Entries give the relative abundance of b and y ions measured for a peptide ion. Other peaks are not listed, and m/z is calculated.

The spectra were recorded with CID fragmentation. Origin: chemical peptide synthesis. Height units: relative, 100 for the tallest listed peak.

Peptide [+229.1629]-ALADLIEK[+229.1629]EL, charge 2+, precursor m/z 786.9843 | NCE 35
(600.355,100) = b4
(721.437,89) = b9^2
(973.613,79) = y6
(955.566,48) = b7
(618.402,42) = y3
(656.916,41) = b8^2
(713.440,36) = b5
(747.445,35) = y4
(1159.677,26) = y8
(414.291,24) = b2
(301.207,23) = b1
(826.524,22) = b6
(860.529,21) = y5
(1088.640,19) = y7
(1272.761,13) = y9
(485.328,12) = b3
(487.310,6) = y6^2
(544.824,4) = y7^2
(430.768,3) = y5^2
(636.884,2) = y9^2

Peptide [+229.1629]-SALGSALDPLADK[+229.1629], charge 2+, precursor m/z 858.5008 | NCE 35
(772.477,100) = y5
(944.525,100) = b8
(376.276,24) = y1
(1340.726,10) = b12
(829.498,9) = b7
(716.414,8) = b6
(501.323,6) = b3
(645.377,6) = b5
(388.239,5) = b2
(491.303,4) = y2
(562.340,4) = y3
(1000.588,4) = y7
(1215.678,4) = y10
(558.345,3) = b4
(887.504,3) = y6
(1154.662,3) = b10
(317.202,2) = b1
(1071.625,2) = y8
(1158.657,2) = y9
(1328.762,2) = y11
(1225.699,1) = b11
(1399.799,1) = y12

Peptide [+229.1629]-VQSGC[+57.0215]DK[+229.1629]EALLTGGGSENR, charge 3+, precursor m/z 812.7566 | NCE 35
(780.931,100) = y13^2
(1074.554,44) = y11
(876.408,43) = b6
(830.461,34) = b11^2
(717.377,32) = b9^2
(681.858,31) = b8^2
(777.349,28) = y8
(1131.575,24) = b18^2
(773.919,18) = b10^2
(890.433,13) = y9
(676.301,12) = y7
(880.984,9) = b12^2
(1003.517,8) = y10
(289.162,7) = y2
(617.337,7) = b7^2
(938.006,7) = b14^2
(329.239,6) = b1
(1054.516,6) = y18^2
(457.297,5) = b2
(966.517,5) = b15^2
(990.486,5) = y17^2
(619.279,4) = y6
(544.329,3) = b3
(761.381,3) = b5
(909.495,3) = b13^2
(946.970,3) = y16^2
(1010.033,3) = b16^2
(1203.596,3) = y12
(562.258,2) = y5
(601.351,2) = b4
(602.302,2) = y12^2
(838.444,2) = y14^2
(918.460,2) = y15^2
(1560.854,1) = y13

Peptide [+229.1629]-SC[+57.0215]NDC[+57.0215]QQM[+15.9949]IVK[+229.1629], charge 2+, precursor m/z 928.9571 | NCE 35
(706.303,100) = b4
(376.276,49) = y1
(1151.611,39) = y7
(475.344,26) = y2
(1481.638,22) = b10
(1122.451,19) = b7
(588.428,16) = y3
(994.392,14) = b6
(1382.570,12) = b9
(866.333,10) = b5
(1269.486,8) = b8
(591.276,7) = b3
(735.464,6) = y4
(317.202,4) = b1
(477.233,4) = b2
(863.522,4) = y5
(1266.638,4) = y8
(1540.712,3) = y10
(991.581,2) = y6
(1380.681,2) = y9

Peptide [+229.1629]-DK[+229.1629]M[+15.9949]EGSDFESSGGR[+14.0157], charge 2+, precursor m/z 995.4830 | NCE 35
(823.388,100) = y13^2
(753.353,93) = y7
(1237.614,60) = b7
(955.412,55) = y9
(1012.433,35) = y10
(978.533,23) = b4
(477.242,20) = y5
(702.455,10) = b2
(1513.724,10) = b9
(345.197,8) = b1
(868.380,7) = y8
(1141.476,7) = y11
(757.366,5) = b9^2
(849.490,5) = b3
(1645.769,5) = y13
(1801.831,5) = b13
(619.310,4) = b7^2
(478.209,3) = y9^2
(872.909,3) = b12^2
(901.419,3) = b13^2
(1384.682,3) = b8
(606.284,2) = y6
(800.882,2) = b10^2
(1035.554,2) = b5
(1122.587,2) = b6
(1288.511,2) = y12
(390.210,1) = y4
(1600.756,1) = b10

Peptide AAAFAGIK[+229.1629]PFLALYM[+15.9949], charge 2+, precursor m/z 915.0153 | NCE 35
(870.443,100) = y7
(959.588,97) = b8
(832.492,54) = b14^2
(1500.914,29) = b13
(1227.701,27) = y8
(750.961,23) = b13^2
(1387.830,18) = b12
(329.117,17) = y2
(1316.793,17) = b11
(694.419,16) = b12^2
(1203.709,10) = b10
(442.201,9) = y3
(1397.806,9) = y10
(513.238,8) = y4
(602.330,8) = b7
(843.978,8) = y13^2
(626.322,7) = y5
(808.460,7) = y12^2
(734.925,6) = y11^2
(489.246,5) = b6
(699.407,5) = y10^2
(773.390,5) = y6
(614.354,4) = y8^2
(658.900,4) = b11^2
(670.896,4) = y9^2
(879.497,4) = y14^2
(432.224,3) = b5
(1468.844,3) = y11
(361.187,2) = b4
(1663.977,2) = b14
(1056.640,1) = b9

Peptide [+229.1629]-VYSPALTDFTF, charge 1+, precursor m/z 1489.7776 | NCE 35
(1076.583,100) = b8
(1223.651,39) = b9
(1324.699,39) = b10
(860.508,28) = b6
(747.424,23) = b5
(579.334,22) = b3
(961.556,17) = b7
(492.302,10) = b2
(911.451,10) = y8
(1161.546,4) = y10
(998.483,3) = y9
(676.387,1) = b4

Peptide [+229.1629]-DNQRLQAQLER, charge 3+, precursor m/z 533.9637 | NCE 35
(713.386,100) = b10^2
(628.347,68) = y10^2
(592.323,40) = b8^2
(648.865,30) = b9^2
(345.197,23) = b1
(616.341,15) = y5
(175.119,12) = y1
(372.704,9) = y6^2
(744.400,9) = y6
(857.484,9) = y7
(492.775,7) = b6^2
(459.240,5) = b2
(571.325,5) = y9^2
(545.304,4) = y4
(587.299,4) = b3
(273.156,3) = y4^2
(417.246,3) = y3
(304.162,2) = y2
(429.246,2) = y7^2
(507.296,2) = y8^2

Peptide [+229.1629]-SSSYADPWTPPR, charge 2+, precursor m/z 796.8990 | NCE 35
(753.404,100) = y6
(840.394,93) = b6
(369.224,2) = y3
(654.330,2) = b4
(725.367,2) = b5
(1224.573,2) = b9
(491.266,1) = b3

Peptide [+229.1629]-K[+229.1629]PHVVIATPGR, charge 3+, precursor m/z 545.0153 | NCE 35
(510.342,100) = b5^2
(460.808,91) = b4^2
(523.809,71) = y10^2
(411.274,69) = b3^2
(713.430,62) = y7
(587.428,45) = b1
(566.884,36) = b6^2
(501.278,35) = y5
(614.362,34) = y6
(602.403,30) = b7^2
(812.499,27) = y8
(294.218,23) = b1^2
(729.964,22) = b10^2
(652.926,21) = b8^2
(430.241,16) = y4
(1046.611,15) = y10
(175.119,13) = y1
(475.283,10) = y9^2
(232.140,8) = y2
(329.193,8) = y3
(342.744,4) = b2^2
(357.219,4) = y7^2
(821.540,3) = b3
(215.624,2) = y4^2
(684.481,2) = b2
(701.453,2) = b9^2
(307.685,1) = y6^2
(406.753,1) = y8^2

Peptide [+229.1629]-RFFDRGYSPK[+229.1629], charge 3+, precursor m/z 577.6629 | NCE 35
(468.777,100) = y6^2
(780.445,37) = y5
(795.435,37) = b4
(473.328,28) = y2
(673.359,27) = y9^2
(476.272,18) = b5^2
(398.221,16) = b4^2
(376.276,15) = y1
(560.361,14) = y3
(526.290,10) = y7^2
(678.357,8) = b9^2
(386.271,5) = b1
(599.825,5) = y8^2
(723.424,5) = y4
(504.782,4) = b6^2
(533.340,4) = b2
(237.168,3) = y2^2
(629.830,3) = b8^2
(280.684,2) = y3^2
(362.216,2) = y4^2
(586.314,2) = b7^2
(680.408,2) = b3
(936.546,2) = y6

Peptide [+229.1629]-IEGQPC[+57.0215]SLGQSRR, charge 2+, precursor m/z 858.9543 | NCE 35
(623.309,100) = y11^2
(1542.790,89) = b12
(657.377,86) = b4
(771.898,75) = b12^2
(472.297,72) = b2
(1245.612,32) = y11
(343.254,23) = b1
(1060.532,23) = y9
(529.318,19) = b3
(1114.576,18) = b8
(1001.492,17) = b7
(546.311,16) = y4
(1299.656,15) = b10
(914.460,11) = b6
(1171.598,11) = b9
(687.831,9) = y12^2
(803.448,9) = y7
(530.769,8) = y9^2
(1386.688,8) = b11
(754.430,6) = b5
(716.416,5) = y6
(603.332,4) = y5
(1188.590,4) = y10
(1374.654,4) = y12
(594.799,2) = y10^2
(963.479,1) = y8